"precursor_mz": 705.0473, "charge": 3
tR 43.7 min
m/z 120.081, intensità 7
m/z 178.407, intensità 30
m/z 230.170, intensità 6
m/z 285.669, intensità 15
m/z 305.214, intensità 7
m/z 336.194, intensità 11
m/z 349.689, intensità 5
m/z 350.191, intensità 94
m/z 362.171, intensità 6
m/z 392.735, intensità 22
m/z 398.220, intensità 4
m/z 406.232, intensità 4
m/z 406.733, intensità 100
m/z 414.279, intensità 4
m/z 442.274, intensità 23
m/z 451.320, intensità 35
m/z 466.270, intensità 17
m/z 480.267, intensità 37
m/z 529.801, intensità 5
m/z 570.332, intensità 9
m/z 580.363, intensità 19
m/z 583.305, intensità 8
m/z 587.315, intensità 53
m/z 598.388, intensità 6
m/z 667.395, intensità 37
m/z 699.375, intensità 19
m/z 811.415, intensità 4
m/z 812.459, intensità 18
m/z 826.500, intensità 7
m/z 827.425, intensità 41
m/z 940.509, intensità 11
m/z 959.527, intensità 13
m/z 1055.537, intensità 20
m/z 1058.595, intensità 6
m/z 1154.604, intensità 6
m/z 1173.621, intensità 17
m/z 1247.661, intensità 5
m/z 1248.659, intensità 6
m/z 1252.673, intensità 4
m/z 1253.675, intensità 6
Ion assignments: [(120.08, "Imm-F"), (285.67, "b2++"), (305.21, "tag ion"), (350.19, "b3++"), (362.17, "int(FVD)"), (398.22, "b4-NH3++"), (406.73, "b4++"), (414.28, "a1"), (442.27, "b1"), (451.32, "y1"), (480.27, "b5++"), (529.80, "b6++"), (570.33, "b2"), (580.36, "y2"), (587.32, "b7++"), (667.40, "y3"), (699.38, "b3"), (812.46, "b4"), (827.43, "y4"), (940.51, "y5"), (959.53, "b5"), (1055.54, "y6"), (1058.60, "b6"), (1154.60, "y7"), (1173.62, "b7")]
Ranked matches:
* (tmtpro)-HQELFVDIC(cam)SEK(tmtpro) 99%
Chemical formula: C81[13C]14H151N19[15N]4O28S
Precursor mass error: +1.4 ppm
Intensity explained: 81%
Backbone bonds with an ion: 11 of 11
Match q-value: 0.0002
Protein: Coiled-coil domain-containing protein 186 (CCDC186, Q7Z3E2)
Residues: 219-230
Precursor neutral mass: 2112.120 Da
Order taken from the database: none

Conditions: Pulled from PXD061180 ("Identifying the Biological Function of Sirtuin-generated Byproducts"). Biological source: Homo sapiens. The sample: strain: HCT116; material: cell lysate; extract: soluble fraction after 48-58 °C heat gradient; multiplexed treatments: water control, O-acetyl-ADP-ribose, ADP-ribose, nicotinamide, NAD, AMP (1 mM each). Protease for the digest: trypsin. MS instrument: Orbitrap Fusion Lumos | fragmentation: HCD.